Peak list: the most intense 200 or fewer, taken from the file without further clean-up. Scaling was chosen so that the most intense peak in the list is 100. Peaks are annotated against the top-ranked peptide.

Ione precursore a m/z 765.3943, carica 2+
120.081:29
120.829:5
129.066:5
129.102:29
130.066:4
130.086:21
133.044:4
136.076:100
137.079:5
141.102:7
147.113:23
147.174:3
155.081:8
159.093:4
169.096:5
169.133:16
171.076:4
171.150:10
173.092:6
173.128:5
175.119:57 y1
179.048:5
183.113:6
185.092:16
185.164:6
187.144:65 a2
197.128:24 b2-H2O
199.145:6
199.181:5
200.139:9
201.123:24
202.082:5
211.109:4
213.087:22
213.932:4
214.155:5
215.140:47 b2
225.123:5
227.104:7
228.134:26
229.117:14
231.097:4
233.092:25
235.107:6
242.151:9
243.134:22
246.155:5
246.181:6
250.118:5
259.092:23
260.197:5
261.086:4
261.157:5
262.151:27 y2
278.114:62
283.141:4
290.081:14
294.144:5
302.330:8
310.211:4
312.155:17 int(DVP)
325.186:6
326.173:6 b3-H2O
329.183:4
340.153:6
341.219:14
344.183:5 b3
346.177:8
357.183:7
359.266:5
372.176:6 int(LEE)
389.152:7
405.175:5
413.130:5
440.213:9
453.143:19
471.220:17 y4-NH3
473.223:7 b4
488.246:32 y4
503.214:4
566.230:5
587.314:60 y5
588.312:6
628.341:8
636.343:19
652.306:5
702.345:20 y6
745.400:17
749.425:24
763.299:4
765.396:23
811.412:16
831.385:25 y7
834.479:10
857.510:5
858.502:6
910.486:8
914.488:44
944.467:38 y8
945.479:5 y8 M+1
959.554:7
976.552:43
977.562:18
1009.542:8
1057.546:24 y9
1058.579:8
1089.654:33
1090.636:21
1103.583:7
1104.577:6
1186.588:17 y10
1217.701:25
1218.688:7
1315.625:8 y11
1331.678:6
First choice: TLEEILEDVPESR
Confidence in the match: fairly confident, 90%
Formula: C65H108N16O26
Calculated monoisotopic mass: 1528.7621 Da
Precursor mass error: +7.8 ppm
Backbone bonds with an ion: 10 of 12
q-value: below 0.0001
Organism: Mus musculus
Residues whose order the peaks leave open: T1-L2, P10-E11

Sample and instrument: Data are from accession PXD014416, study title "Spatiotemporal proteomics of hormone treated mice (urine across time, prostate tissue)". The sample derives from Mus musculus. Experimental condition: material: prostate; treatment: untreated; time: 8 weeks. Proteins were proteolysed with trypsin. These are HCD spectra acquired on Q Exactive.